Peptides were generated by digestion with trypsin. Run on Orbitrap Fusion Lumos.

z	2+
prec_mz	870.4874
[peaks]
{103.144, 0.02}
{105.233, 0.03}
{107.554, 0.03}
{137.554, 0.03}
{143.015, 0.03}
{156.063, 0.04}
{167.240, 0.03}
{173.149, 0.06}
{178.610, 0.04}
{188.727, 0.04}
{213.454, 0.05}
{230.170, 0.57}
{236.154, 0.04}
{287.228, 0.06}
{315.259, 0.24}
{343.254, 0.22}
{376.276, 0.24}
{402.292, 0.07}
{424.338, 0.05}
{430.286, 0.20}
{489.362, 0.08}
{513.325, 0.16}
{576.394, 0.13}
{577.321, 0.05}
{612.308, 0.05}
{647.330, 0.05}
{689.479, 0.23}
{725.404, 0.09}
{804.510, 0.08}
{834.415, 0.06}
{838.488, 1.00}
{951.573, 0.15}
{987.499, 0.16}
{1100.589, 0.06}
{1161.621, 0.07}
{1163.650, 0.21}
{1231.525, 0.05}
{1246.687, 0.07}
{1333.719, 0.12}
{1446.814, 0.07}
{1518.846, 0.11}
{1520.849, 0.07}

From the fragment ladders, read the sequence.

Precursor neutral mass is 1738.960 Da (m/z 870.4874, charge state 2+).

y series | from C-terminus | start H2O + H+ (19.018):
y1 376.276: +357.258 = K(+229.16)
y2 489.362: +113.086 = L/I
y3 576.394: +87.032 = S
y4 689.479: +113.085 = L/I
y5 804.510: +115.031 = D
y6 951.573: +147.063 = F
y8 1163.650: +212.077 = perhaps D + P (order unknown)
How far from the last y ion to MH+? 576.32 = a stretch of undetermined residues

b fragments, read from the N-terminus, starting with one proton (1.007):
b1 343.254: +342.247 = L/I with the terminal +229.16
b2 430.286: +87.032 = S
b3 577.321: +147.035 = M(+15.99)

Putting the steps together: (tmt)-LSM(ox)(212.077 Da)FDLSLK(tmt). This is not a full sequence. Mass does not tell L from I, so L stands for either.

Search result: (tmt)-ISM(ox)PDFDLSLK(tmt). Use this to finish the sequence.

212.077 = PD (calculated 212.080)
Total: 1738.958 Da calculated, 1738.960 Da from the precursor.

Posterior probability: 0.99
What each peak is: 230.170 [intact tag], 315.259 [a1+], 343.254 [b1+], 376.276 [y1+], 402.292 [a2+], 430.286 [b2+], 489.362 [y2+], 513.325 [b3-CH4SO+], 576.394 [y3+], 577.321 [b3+], 647.330 [y9-NH3++], 689.479 [y4+], 725.404 [b5-CH4SO+], 804.510 [y5+], 838.488 [precursor-CH4SO++], 951.573 [y6+], 987.499 [b7-CH4SO+], 1100.589 [b8-CH4SO+], 1163.650 [y8+], 1246.687 [y9-CH4SO+], 1333.719 [y10-CH4SO+]